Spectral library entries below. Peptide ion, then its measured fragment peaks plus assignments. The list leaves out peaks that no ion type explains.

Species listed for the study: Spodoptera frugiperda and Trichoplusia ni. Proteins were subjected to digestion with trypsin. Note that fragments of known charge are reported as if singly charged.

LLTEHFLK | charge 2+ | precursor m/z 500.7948
129.102	3	y1-18
130.087	3	y1-17
147.113	7	y1
199.181	45	a2
227.176	13	b2
257.141	1	internal-HF-28
260.198	3	y2
267.108	1	internal-EH
285.135	4	internal-HF
350.148	1	internal-TEH-18
368.157	13	internal-TEH
378.706	2	y6-18^2+
398.218	2	internal-HFL
407.266	8	y3
414.180	2	internal-EHF
481.243	2	internal-LTEH
515.225	17	internal-TEHF
544.325	16	y4
566.335	1	a5
594.327	2	b5
655.357	2	y5-18
673.368	12	y5
713.397	2	a6
723.384	3	b6-18
741.394	8	b6
756.411	4	y6-18
774.415	100	y6
854.483	2	b7
869.488	10	y7-18
887.500	40	y7
Reliability: fairly high

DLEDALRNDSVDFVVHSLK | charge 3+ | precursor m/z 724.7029
120.081	9	immonium F
129.103	3	y1-18
130.086	2	y1-17
147.113	5	y1
201.124	85	a2
225.099	4	internal-HS
229.119	23	b2
235.108	3	internal-DF-28
260.197	2	y2
263.103	2	internal-DF
306.156	1	internal-VHS-18
324.167	2	internal-VHS
338.183	2	internal-HSL
347.229	14	y3
358.160	5	b3
362.170	2	internal-VDF
466.278	5	y4-18
473.191	3	b4
484.288	22	y4
565.349	2	y5-18
583.358	23	y5
682.425	14	y6
813.414	2	b7
814.944	8	y14^2+
829.494	24	y7
926.512	2	y8-18
944.522	47	y8
1042.481	8	b9
1111.502	15	b10-18
1129.512	27	b10
1200.587	3	a11
1228.580	8	b11
1343.609	25	b12
1490.679	6	b13
1515.795	7	y13
1681.904	3	y15-18
1699.916	22	y15
1796.919	11	y16-18
1814.941	55	y16
1925.974	24	y17-18
1943.984	100	y17
2172.088	4	precursor
Reliability: high